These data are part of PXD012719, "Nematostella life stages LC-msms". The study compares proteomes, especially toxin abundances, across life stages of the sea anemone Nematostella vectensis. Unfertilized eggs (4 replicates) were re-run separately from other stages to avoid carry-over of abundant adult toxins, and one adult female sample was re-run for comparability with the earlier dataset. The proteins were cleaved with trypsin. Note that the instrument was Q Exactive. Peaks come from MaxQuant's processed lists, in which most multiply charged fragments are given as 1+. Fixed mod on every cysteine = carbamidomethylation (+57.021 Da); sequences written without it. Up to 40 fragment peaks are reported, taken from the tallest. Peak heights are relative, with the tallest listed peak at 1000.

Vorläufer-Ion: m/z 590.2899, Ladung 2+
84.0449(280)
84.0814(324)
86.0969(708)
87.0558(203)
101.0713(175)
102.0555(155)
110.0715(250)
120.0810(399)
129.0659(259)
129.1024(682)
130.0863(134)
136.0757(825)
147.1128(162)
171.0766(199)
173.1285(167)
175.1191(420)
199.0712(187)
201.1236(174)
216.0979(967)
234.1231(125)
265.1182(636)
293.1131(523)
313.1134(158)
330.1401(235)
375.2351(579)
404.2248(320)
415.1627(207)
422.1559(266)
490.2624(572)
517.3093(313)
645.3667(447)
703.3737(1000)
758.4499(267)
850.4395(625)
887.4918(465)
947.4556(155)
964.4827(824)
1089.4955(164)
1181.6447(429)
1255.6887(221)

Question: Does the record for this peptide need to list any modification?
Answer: Modifications to report: none.

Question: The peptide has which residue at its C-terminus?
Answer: Arginine (R)

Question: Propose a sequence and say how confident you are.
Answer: TNNFNVDSLR
Certainty: high, 99%

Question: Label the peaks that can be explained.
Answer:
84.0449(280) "?"
84.0814(324) "?"
86.0969(708) "imm. L/I"
87.0558(203) "imm. N"
101.0713(175) "?"
102.0555(155) "?"
110.0715(250) "?"
120.0810(399) "imm. F"
129.0659(259) "?"
129.1024(682) "?"
130.0863(134) "?"
136.0757(825) "?"
147.1128(162) "?"
171.0766(199) "?"
173.1285(167) "SL-28 internal"
175.1191(420) "y1"
199.0712(187) "b2-17"
201.1236(174) "SL internal"
216.0979(967) "b2"
234.1231(125) "?"
265.1182(636) "?"
293.1131(523) "?"
313.1134(158) "b3-17"
330.1401(235) "b3"
375.2351(579) "y3"
404.2248(320) "?"
415.1627(207) "?"
422.1559(266) "?"
490.2624(572) "y4"
517.3093(313) "?"
645.3667(447) "?"
703.3737(1000) "y6"
758.4499(267) "?"
850.4395(625) "y7"
887.4918(465) "?"
947.4556(155) "y8-17"
964.4827(824) "y8"
1089.4955(164) "?"
1181.6447(429) "?"
1255.6887(221) "?"

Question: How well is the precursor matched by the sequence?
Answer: Calculated m/z 590.2913 implies an error of -2.3 ppm.